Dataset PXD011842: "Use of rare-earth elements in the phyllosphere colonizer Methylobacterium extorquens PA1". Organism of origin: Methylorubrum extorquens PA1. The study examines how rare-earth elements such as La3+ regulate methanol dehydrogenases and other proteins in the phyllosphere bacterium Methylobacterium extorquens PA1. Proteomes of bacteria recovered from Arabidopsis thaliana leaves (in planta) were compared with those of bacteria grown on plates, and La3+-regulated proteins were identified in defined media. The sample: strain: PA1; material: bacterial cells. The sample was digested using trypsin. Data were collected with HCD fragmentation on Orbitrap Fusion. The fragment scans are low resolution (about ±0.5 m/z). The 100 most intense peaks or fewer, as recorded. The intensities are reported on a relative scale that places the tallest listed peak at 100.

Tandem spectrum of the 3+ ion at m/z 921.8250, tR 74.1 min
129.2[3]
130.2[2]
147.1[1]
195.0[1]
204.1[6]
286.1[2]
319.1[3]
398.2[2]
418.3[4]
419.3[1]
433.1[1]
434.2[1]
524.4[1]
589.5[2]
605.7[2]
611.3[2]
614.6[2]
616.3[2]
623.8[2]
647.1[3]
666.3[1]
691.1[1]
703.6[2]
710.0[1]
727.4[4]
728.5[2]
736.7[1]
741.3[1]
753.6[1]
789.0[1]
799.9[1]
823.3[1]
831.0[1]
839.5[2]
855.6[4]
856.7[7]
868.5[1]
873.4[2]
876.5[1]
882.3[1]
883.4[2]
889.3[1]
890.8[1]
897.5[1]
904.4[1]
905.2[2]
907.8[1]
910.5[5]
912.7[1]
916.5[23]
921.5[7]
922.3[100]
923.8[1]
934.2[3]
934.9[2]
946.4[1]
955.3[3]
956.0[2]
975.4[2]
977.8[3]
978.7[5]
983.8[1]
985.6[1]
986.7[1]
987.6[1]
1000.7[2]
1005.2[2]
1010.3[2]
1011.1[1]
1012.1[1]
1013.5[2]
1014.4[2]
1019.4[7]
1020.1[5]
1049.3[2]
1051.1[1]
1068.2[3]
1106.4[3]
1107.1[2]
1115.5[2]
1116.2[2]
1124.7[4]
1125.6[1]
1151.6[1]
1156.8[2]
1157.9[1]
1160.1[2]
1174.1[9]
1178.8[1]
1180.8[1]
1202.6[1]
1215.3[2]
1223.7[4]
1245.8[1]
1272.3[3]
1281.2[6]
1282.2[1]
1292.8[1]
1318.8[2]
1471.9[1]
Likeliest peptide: QLRPAWTFSTGLLNGHEGAPLVVDGK
Confidence in the match: high
Other candidates: none close
Modifications: none | Calculated monoisotopic mass: 2762.4504 Da | Explained intensity: 19% | Cleavages seen: 14 of 25 | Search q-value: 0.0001 | Observed mass: 2762.453 Da
Assignments:
* 147.1 = y(1)
* 204.1 = y(2)
* 319.1 = y(3)
* 418.3 = y(4)
* 727.4 = y(7)
* 855.6 = y(9)
* 1178.8 = y(12)
* 1292.8 = y(13)
* 647.1 = y(13)++
* 703.6 = y(14)++
* 956.0 = y(19)++
* 398.2 = b(3)
* 1000.7 = b(8)
* 1245.8 = b(11)
* 1471.9 = b(13)
* 736.7 = b(13)++
* 890.8 = b(16)++
* 955.3 = b(17)++
* 1019.4 = b(19)++
* 1174.1 = b(22)++
* 129.2 = y(1)-H2O
* 1010.3 = b(19)-H2O++
* 419.3 = y(4) iso1
* 728.5 = y(7) iso1